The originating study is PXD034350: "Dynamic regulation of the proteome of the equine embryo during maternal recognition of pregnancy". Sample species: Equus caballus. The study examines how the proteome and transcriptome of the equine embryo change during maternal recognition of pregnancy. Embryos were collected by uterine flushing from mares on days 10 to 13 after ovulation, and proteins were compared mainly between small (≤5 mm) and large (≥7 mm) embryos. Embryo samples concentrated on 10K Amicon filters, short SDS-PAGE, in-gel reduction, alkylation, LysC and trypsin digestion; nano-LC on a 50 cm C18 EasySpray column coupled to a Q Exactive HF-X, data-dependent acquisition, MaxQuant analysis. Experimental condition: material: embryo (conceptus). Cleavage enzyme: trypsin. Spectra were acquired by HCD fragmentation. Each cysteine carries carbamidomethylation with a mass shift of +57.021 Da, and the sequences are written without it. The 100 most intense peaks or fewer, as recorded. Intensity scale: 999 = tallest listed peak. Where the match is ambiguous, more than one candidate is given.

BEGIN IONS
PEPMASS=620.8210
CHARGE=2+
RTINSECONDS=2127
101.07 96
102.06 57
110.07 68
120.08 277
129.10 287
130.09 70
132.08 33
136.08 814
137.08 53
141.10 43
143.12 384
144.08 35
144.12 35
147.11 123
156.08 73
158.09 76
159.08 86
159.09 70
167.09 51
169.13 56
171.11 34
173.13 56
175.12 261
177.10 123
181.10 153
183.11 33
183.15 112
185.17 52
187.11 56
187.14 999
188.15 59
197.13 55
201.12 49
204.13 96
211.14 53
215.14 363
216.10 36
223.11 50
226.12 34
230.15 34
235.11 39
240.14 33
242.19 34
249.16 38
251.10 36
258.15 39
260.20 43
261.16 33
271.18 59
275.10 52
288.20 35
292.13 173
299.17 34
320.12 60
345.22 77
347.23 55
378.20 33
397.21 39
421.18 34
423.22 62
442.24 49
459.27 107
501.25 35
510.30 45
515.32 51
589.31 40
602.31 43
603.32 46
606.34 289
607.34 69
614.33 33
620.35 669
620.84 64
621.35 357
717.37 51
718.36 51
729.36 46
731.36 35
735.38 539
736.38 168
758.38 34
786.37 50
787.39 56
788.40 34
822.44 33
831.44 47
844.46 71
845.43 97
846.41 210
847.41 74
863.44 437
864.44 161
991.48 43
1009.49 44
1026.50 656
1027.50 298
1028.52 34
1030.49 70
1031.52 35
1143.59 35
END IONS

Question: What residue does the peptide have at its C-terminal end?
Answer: Arginine, R.

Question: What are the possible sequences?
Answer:
* TLYQEFNGLR: 0.99

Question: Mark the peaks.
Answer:
- y1, 175.12
- y2, 288.20
- y3, 345.22
- y4, 459.27
- y5, 606.34
- y6, 735.38
- y7, 863.44
- y8, 1026.50
- b2, 215.14
- b3, 378.20
- y1-NH3, 158.09
- y2-NH3, 271.18
- y4-NH3, 442.24
- y5-NH3, 589.31
- y6-H2O, 717.37
- y7-H2O, 845.43
- y7-NH3, 846.41
- y7-H2O++, 423.22
- b2-H2O, 197.13
- a2, 187.14
- internal-GL-CO, 143.12
- internal-GL, 171.11
- internal-YQ, 292.13
- Q immonium, 101.07
- E immonium, 102.06
- F immonium, 120.08
- Y immonium, 136.08
- Y immonium iso1, 137.08
- internal-GL-CO iso1, 144.12
- a2 iso1, 188.15
- y5 iso1, 607.34
- y6 iso1, 736.38
- y7-NH3 iso1, 847.41
- y7 iso1, 864.44
- y8 iso1, 1027.50